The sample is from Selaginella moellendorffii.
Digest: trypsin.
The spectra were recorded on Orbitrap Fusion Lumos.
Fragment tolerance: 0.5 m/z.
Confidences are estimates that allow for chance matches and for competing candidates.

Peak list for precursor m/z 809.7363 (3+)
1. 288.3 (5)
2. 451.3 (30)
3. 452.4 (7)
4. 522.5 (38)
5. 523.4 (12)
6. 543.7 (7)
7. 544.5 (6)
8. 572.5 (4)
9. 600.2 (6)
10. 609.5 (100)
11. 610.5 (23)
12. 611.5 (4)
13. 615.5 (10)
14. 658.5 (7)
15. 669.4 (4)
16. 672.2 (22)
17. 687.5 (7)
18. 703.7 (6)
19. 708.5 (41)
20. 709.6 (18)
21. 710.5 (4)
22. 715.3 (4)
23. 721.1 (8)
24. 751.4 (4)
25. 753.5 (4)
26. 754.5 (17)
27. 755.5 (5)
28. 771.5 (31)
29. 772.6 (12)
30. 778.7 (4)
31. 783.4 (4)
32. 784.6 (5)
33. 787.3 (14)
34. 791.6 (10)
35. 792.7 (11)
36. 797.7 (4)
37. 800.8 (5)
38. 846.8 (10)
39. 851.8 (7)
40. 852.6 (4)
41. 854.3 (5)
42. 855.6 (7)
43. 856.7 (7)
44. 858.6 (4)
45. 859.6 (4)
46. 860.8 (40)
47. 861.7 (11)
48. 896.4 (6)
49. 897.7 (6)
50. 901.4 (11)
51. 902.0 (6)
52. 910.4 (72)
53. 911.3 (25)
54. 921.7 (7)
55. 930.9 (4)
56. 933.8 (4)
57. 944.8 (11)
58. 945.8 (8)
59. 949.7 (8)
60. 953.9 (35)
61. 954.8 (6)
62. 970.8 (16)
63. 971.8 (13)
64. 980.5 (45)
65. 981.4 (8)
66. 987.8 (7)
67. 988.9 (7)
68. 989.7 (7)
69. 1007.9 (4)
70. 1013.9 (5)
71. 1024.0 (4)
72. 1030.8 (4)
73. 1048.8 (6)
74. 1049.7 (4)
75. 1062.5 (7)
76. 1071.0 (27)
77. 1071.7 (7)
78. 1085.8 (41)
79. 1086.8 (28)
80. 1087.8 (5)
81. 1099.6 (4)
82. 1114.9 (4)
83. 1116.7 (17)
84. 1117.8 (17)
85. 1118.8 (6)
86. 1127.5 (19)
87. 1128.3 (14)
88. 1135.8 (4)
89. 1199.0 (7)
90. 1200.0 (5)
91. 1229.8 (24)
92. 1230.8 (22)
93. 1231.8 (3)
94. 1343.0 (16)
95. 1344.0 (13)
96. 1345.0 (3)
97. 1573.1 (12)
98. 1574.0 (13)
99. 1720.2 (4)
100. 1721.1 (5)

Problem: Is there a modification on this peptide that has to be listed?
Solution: Negative.

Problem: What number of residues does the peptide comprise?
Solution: The peptide has 21 residues.

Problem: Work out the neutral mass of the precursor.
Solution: 2426.187 Da = 3 × (m/z − 1.00728).

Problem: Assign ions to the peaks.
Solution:
mz,ion
451.3,y3
452.4,y3 M+1
522.5,y4
523.4,y4 M+1
609.5,y5
610.5,y5 M+1
615.5,b11^2
658.5,b6
672.2,b12^2
708.5,y6
709.6,y6 M+1
753.5,b7-H2O
754.5,b7-NH3
755.5,b7-NH3 M+1
771.5,b7
772.6,b7 M+1
787.3,b14^2
855.6,y7
858.6,b8
860.8,b15^2
901.4,b16-H2O^2
910.4,b16^2
944.8,b17-H2O^2
953.9,b17^2
970.8,y8
987.8,b9
1071.0,b19^2
1085.8,y9
1086.8,y9 M+1
1099.6,b10-NH3
1116.7,b10
1127.5,b20^2
1229.8,b11
1230.8,b11 M+1

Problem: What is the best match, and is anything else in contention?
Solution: LSDVENLSEELIDDFVSAYLR
ID confidence: high

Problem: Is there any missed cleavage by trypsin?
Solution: Zero missed sites.